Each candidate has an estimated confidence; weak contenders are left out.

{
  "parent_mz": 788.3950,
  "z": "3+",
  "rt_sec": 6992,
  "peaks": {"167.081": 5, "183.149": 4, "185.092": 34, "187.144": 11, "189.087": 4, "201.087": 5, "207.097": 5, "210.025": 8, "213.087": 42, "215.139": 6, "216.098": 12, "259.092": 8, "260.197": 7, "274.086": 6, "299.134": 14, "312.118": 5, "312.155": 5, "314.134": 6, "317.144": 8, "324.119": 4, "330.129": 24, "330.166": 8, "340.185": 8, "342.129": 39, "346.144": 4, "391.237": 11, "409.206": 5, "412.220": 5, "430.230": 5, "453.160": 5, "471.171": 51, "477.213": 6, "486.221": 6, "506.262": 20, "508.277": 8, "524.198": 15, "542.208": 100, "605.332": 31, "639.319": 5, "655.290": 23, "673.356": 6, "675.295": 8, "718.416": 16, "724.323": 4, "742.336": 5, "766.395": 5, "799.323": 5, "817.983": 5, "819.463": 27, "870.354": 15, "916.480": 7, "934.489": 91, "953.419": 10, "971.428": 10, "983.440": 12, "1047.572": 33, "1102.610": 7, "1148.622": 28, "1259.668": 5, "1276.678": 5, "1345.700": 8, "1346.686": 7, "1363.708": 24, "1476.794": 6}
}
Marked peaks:
y2 +IK 260.197
y3 +M 391.237
y4 +D 506.262
y5 +V 605.332
y6 +I 718.416
y7 +T 819.463
y8 +D 934.489
y9 +I 1047.572
y10 +T 1148.622
y11 +Q 1276.678
y12 +S 1363.708
y13 +I 1476.794
b2 +QS 216.098
y8-H2O 916.480
y12-H2O 1345.700
y12-NH3 1346.686
y12-H2O++ 673.356
b7-NH3 799.323
b8-NH3 870.354
b9-NH3 983.440
internal TI-CO 187.144
internal AE 201.087
internal TI 215.139
internal EE 259.092
internal SQT-H2O 299.134
internal AEE-H2O 312.118
internal TID-H2O 312.155
internal SQT 317.144
internal AEE 330.129
internal TID 330.166
internal VDM 346.144
internal ISQT 430.230
ID: QSRDAEEAISQTIDTIVDMIK (prob. 99%)
Formula: C98H167N27O38S; Precursor error: -2.3 ppm; Share of listed intensity explained: 51%; Cleavages seen: 13 of 20; Protein's organism: Homo sapiens; Measured neutral mass: 2362.163 Da; Residues whose order the peaks leave open: Q1-S2, R3-A8, I20-K21

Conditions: Material from Homo sapiens was analysed. Experimental condition: material: lung tissue; clinical group: adjacent non-malignant lung tissue; method: nanoLC-MS/MS, Q Exactive Plus, data-dependent, label-free. Fragmented using HCD.